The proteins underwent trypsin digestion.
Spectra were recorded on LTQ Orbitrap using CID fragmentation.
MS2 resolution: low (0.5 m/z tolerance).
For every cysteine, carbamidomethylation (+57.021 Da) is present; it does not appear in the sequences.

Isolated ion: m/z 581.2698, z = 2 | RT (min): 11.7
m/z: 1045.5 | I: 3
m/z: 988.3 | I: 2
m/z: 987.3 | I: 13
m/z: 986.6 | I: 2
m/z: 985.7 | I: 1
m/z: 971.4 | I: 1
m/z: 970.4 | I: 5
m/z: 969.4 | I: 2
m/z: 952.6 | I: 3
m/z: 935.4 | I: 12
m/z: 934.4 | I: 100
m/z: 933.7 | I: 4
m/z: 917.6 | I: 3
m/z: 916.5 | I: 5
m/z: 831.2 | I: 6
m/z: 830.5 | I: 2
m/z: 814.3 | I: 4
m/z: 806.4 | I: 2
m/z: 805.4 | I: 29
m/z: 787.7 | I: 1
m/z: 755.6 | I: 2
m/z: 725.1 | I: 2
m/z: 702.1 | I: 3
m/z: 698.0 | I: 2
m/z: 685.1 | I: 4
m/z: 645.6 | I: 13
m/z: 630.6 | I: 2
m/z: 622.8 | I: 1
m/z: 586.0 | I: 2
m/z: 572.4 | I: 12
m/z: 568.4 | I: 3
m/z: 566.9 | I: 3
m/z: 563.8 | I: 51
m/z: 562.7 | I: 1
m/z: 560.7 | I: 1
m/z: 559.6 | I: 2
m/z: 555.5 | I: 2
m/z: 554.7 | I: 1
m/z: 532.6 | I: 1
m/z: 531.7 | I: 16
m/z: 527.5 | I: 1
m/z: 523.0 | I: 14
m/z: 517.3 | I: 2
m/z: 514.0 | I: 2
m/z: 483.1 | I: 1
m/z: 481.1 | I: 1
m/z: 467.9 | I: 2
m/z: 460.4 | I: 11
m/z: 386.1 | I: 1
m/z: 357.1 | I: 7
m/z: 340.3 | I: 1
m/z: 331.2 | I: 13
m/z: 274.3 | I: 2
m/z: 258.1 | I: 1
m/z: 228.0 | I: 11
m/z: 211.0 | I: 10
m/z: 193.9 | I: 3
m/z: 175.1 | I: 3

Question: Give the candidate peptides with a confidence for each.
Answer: {"VQECNAEGVR": "99%"}

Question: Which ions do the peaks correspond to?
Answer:
175.1,y1
211.0,b2-NH3
228.0,b2
331.2,y3
357.1,b3
460.4,y4
467.9,y8^2
517.3,b4
523.0,y9-H2O^2
531.7,y9^2
572.4,prec-H2O^2
645.6,y6
685.1,b6-NH3
702.1,b6
805.4,y7
806.4,y7 13C
814.3,b7-NH3
831.2,b7
916.5,y8-H2O
917.6,y8-H2O 13C
934.4,y8
935.4,y8 13C
970.4,b9-NH3
971.4,b9-NH3 13C
987.3,b9
988.3,b9 13C
1045.5,y9-NH3

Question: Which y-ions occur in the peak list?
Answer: y1, y3, y4, y6, y7, y8 and y9.

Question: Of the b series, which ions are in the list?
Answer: b2, b3, b4, b6, b7 and b9.

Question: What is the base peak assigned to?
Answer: It is y8 at m/z 934.4: the last 8 residues (ECNAEGVR), charge 1+.